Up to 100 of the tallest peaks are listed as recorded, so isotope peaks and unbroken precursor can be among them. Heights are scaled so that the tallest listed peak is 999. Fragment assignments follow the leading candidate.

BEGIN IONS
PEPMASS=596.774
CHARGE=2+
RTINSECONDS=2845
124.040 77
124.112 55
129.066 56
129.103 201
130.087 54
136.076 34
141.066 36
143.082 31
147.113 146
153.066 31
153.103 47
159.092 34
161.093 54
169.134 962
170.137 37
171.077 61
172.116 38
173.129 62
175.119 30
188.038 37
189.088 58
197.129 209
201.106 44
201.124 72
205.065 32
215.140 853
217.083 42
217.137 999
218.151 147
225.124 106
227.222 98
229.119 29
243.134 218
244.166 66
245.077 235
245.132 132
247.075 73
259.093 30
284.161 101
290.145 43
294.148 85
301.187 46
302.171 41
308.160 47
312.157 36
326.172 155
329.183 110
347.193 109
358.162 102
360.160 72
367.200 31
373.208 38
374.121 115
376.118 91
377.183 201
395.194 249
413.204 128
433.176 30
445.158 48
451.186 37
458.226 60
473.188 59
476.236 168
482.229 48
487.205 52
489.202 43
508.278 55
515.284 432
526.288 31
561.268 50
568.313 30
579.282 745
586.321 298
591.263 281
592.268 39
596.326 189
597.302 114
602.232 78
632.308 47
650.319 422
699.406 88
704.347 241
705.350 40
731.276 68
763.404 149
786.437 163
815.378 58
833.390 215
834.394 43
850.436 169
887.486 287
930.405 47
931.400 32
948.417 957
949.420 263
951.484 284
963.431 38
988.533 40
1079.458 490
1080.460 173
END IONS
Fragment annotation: 147.113 -> y(1)+, 218.151 -> y(2)+, 347.193 -> y(3)+, 476.236 -> y(4)+, 591.263 -> y(5)+, 704.347 -> y(6)+, 833.390 -> y(7)+, 948.417 -> y(8)+, 1079.458 -> y(9)+, 245.132 -> b(2)+, 360.160 -> b(3)+, 489.202 -> b(4)+, 129.103 -> y(1)-H2O+, 130.087 -> y(1)-NH3+, 201.124 -> y(2)-NH3+, 329.183 -> y(3)-H2O+, 458.226 -> y(4)-H2O+, 815.378 -> y(7)-H2O+, 930.405 -> y(8)-H2O+, 217.137 -> a(2)+, 358.162 -> internal-DEI, 374.121 -> internal-DEE, 376.118 -> internal-MDE, 445.158 -> internal-DEEA, 473.188 -> internal-DEID, 487.205 -> internal-EIDE, 592.268 -> y(5)+ isotope, 705.350 -> y(6)+ isotope, 834.394 -> y(7)+ isotope, 949.420 -> y(8)+ isotope, 1080.460 -> y(9)+ isotope
Shortlist:
1. IMDEIDEEAK (prob. 99%)
PTMs: none
Monoisotopic mass: 1191.5329 Da
Explained intensity: 39%
Bond coverage: 9 of 9
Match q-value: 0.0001
From protein: Cytochrome c oxidase assembly factor 3 homolog, mitochondrial (coa3a, A8KB87)
Position in protein: 78-87
Precursor neutral mass: 1191.533 Da
Probably mixed in: EITSLAPSTM(ox)K/2 at m/z 597.31, with 243.134 -> b(2)+, 294.148 -> y(2)+, 395.194 -> y(3)+, 482.229 -> y(4)+, 579.282 -> y(5)+, 650.319 -> y(6)+, 763.404 -> y(7)+, 850.436 -> y(8)+, 951.484 -> y(9)+

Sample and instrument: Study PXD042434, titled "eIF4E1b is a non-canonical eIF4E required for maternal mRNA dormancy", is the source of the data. This one is from Danio rerio. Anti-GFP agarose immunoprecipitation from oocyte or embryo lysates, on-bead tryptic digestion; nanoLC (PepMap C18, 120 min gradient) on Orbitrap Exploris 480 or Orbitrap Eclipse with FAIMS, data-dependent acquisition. The digest was prepared with trypsin. Peptide fragmentation: HCD.